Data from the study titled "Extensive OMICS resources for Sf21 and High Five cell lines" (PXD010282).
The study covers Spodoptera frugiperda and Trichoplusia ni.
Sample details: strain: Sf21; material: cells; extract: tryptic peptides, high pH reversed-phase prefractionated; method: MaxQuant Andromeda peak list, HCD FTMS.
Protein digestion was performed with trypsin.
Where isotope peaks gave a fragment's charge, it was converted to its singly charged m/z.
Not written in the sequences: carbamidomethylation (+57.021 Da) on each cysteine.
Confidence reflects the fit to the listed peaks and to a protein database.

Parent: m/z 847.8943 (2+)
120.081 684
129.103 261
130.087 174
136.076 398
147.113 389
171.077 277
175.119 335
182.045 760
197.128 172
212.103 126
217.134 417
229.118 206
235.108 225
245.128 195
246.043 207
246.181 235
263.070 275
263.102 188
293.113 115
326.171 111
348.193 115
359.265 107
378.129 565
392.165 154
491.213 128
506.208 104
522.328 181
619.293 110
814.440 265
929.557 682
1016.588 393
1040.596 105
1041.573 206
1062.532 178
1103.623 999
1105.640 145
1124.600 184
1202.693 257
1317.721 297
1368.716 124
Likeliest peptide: DM[Oxidation]PFM[Oxidation]NIYEYLVK 99%
Modified residues: oxidation on M2 and oxidation on M5
Chemical formula: C78H115N15O23S2
Intensity explained: 33%
Bonds covered: 6 of 12
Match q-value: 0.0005
Order not fixed by the main ion series: D1-M2, P3-I7, Y8-E9
Peak assignments:
  120.081 imm F
  136.076 imm Y
  147.113 y1
  263.070 b2
  814.440 y6
  129.103 y1-H2O
  246.181 y2
  1124.600 y9-CH4SO
  522.328 y4
  130.087 y1-NH3
  392.165 int(M[Oxidation]PF)
  1368.716 y11-CH4SO
  619.293 int(PFM[Oxidation]NI)
  359.265 y3
  506.208 int(PFM[Oxidation]N)